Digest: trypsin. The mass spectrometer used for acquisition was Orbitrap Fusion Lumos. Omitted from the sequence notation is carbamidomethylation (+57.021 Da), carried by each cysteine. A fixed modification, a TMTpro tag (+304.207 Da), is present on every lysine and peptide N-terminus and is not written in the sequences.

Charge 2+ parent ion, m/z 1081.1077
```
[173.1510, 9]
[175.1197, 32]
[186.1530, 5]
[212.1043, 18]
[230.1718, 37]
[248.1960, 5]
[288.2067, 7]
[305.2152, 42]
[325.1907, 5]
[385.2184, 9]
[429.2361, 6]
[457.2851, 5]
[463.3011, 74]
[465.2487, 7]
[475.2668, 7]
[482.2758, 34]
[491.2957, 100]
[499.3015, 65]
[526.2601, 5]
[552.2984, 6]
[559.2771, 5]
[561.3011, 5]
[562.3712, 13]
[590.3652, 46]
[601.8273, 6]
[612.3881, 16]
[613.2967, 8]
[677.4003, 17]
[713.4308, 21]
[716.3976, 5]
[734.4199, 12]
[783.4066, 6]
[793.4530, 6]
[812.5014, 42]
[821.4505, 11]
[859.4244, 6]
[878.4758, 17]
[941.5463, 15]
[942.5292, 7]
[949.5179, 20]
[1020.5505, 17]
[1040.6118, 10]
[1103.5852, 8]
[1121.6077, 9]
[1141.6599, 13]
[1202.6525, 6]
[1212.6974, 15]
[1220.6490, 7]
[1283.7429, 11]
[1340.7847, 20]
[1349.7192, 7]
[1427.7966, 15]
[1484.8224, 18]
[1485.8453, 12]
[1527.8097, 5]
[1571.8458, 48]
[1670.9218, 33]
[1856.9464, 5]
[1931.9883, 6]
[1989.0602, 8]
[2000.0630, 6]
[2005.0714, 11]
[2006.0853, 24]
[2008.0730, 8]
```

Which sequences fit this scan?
{"WVSGSGAATVEVTLPNLR": 0.99}

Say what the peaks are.
175.1197,y1
288.2067,y2
499.3015,y4
612.3881,y5
713.4308,y6
812.5014,y7
941.5463,y8
1040.6118,y9
1141.6599,y10
1212.6974,y11
1283.7429,y12
1340.7847,y13
1427.7966,y14
1484.8224,y15
1571.8458,y16
1670.9218,y17
491.2957,b1
590.3652,b2
677.4003,b3
734.4199,b4
821.4505,b5
878.4758,b6
949.5179,b7
1020.5505,b8
1121.6077,b9
1220.6490,b10
1349.7192,b11
385.2184,y3-NH3
482.2758,y4-NH3
716.3976,b4-H2O
1103.5852,b9-H2O
1202.6525,b10-H2O
463.3011,a1
562.3712,a2
793.4530,a5
212.1043,internal PN
325.1907,internal LPN
429.2361,internal TVEV
305.2152,cleaved tag

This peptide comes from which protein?
Reticulon-3 (Rtn3, Q9ES97), residues 434 to 451.

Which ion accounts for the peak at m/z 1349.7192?
The annotation at m/z 1349.7192 is b11, which stands for the first 11 residues (WVSGSGAATVE), charge 1+.